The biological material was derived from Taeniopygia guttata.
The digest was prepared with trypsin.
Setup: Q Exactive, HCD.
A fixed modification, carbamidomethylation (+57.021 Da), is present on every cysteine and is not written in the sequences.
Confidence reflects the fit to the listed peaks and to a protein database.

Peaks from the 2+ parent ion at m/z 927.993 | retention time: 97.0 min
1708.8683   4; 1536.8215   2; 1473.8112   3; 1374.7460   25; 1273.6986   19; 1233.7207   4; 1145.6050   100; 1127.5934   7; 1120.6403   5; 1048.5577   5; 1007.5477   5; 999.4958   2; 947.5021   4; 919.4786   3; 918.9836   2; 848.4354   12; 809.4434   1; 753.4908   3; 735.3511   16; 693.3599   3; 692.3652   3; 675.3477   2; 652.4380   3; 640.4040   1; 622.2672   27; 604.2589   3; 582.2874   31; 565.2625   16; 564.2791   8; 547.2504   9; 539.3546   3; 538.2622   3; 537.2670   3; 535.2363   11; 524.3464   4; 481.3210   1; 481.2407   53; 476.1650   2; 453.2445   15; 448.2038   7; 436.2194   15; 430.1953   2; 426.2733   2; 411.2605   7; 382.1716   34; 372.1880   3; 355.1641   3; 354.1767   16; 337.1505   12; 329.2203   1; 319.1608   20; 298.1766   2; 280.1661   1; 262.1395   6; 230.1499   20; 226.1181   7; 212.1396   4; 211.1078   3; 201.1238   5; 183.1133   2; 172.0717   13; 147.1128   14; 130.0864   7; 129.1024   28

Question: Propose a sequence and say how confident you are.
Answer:
1. (pyro)-QVGNVTKPTVIISSEGDK (near certain, 99%)

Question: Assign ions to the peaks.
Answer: {"129.1024": "y1-H2O", "130.0864": "y1-NH3", "147.1128": "y1", "172.0717": "internal GN", "183.1133": "a2", "201.1238": "internal VT", "211.1078": "b2", "212.1396": "internal TK-H2O", "230.1499": "internal TK", "262.1395": "y2", "280.1661": "internal PTV-H2O", "298.1766": "internal PTV", "319.1608": "y3", "329.2203": "internal VTK", "354.1767": "a4", "372.1880": "internal GNVT", "382.1716": "b4", "411.2605": "internal PTVI", "426.2733": "internal VTKP", "430.1953": "y4-H2O", "448.2038": "y4", "453.2445": "a5", "481.2407": "b5", "524.3464": "internal PTVII", "535.2363": "y5", "564.2791": "b6-H2O", "565.2625": "b6-NH3", "582.2874": "b6", "604.2589": "y6-H2O", "622.2672": "y6", "692.3652": "b7-H2O", "693.3599": "b7-NH3", "735.3511": "y7", "848.4354": "y8", "918.9836": "precursor-H2O^2", "919.4786": "precursor-NH3^2", "947.5021": "y9", "1007.5477": "b10", "1048.5577": "y10", "1120.6403": "b11", "1127.5934": "y11-H2O", "1145.6050": "y11", "1233.7207": "b12", "1273.6986": "y12", "1374.7460": "y13", "1473.8112": "y14", "1536.8215": "b15", "1708.8683": "b17"}

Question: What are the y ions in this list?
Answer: y1, y2, y3, y4, y5, y6, y7, y8, y9, y10, y11, y12, y13 and y14.